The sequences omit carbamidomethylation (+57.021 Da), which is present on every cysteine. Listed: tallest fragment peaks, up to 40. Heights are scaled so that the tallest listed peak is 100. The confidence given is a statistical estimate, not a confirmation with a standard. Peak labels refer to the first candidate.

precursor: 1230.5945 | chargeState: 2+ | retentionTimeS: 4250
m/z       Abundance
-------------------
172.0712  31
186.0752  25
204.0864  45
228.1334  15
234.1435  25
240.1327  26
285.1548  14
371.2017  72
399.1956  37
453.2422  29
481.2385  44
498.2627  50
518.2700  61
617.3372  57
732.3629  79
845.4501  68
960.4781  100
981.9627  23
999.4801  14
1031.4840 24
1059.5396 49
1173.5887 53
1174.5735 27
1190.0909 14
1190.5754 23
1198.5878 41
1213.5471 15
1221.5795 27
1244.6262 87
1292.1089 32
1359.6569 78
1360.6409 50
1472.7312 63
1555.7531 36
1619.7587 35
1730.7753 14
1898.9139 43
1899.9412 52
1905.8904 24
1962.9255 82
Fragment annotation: 172.0712: b2, 228.1334: int NL, 234.1435: y2, 285.1548: b3, 371.2017: y3, 399.1956: b4, 481.2385: b5-NH3, 498.2627: b5, 518.2700: y4, 617.3372: y5, 732.3629: y6, 845.4501: y7, 960.4781: y8, 981.9627: y18^2+, 1031.4840: y19^2+, 1059.5396: y9, 1173.5887: y10, 1198.5878: precursor-CH4SO^2+, 1221.5795: precursor-H2O^2+, 1244.6262: y11, 1359.6569: y12, 1472.7312: y13, 1619.7587: y14, 1730.7753: y15-NH3, 1898.9139: y18-CH4SO, 1905.8904: y17, 1962.9255: y18
Match: GNLNVGGTQM(ox)LDANVDIDVFHSK, near certain
PTMs: oxidation on M10
Molecular formula: C104H166N30O37S
Theoretical neutral mass: 2459.1751 Da
Precursor error: -0.3 ppm
Bond coverage: 18 of 22
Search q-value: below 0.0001
Neutral mass: 2459.174 Da

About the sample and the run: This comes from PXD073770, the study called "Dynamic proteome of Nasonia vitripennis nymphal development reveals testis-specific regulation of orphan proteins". The sample originates from Nasonia vitripennis. Digestion was done with trypsin. Measurements were performed with Q Exactive HF as the instrument.